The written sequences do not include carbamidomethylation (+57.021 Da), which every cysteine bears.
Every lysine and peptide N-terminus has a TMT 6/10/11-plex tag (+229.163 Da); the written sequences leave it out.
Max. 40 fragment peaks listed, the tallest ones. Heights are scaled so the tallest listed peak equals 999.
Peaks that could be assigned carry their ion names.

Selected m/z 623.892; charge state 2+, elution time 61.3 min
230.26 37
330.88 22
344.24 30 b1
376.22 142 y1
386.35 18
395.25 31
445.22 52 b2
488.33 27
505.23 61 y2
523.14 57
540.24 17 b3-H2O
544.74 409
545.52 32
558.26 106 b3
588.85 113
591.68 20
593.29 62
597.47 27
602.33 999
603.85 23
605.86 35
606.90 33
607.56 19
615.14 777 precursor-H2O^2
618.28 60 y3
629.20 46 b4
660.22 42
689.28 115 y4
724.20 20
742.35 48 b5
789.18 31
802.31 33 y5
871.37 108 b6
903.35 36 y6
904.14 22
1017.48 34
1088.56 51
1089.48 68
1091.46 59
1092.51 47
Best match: NTIALEK (confident, 99%)
Calculated mass: 1245.7698 Da; Cleavages seen: 6 of 6; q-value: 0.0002; Source protein: Potassium channel subfamily K member 10 (Kcnk10, Q8BUW1); Location: 100-106

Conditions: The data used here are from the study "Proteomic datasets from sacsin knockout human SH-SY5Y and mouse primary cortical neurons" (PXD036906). Source species: Mus musculus. Digestion of the proteins employed trypsin. Fragment ions were generated by CID. Fragment masses are of low resolution, good to about 0.5 m/z.